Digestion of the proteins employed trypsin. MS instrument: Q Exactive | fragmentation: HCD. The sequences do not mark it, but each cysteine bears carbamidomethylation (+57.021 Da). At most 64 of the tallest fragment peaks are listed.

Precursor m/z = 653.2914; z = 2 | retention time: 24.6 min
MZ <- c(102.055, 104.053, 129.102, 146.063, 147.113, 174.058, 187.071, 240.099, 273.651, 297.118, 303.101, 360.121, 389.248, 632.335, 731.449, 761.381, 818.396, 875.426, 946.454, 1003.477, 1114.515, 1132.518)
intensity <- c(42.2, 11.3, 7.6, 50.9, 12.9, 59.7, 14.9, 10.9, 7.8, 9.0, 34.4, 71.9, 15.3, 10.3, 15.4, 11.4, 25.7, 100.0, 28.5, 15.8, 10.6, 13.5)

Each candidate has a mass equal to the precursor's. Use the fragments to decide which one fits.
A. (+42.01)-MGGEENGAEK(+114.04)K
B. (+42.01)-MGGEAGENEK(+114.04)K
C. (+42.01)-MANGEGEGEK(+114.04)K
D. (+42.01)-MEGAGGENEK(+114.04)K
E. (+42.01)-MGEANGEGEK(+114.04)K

D
Count the b and y ions that match: 4 for A, 7 for B, 5 for C, 12 for D and 8 for E.

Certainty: 99%
Ions assigned:
E immonium: 102.055
M immonium: 104.053
y1-H2O: 129.102
a1: 146.063
y1: 147.113
b1: 174.058
EG internal: 187.071
b2: 303.101
b3: 360.121
y2: 389.248
y4: 632.335
y5: 761.381
y6: 818.396
y7: 875.426
y8: 946.454
y9: 1003.477
y10-H2O: 1114.515
y10: 1132.518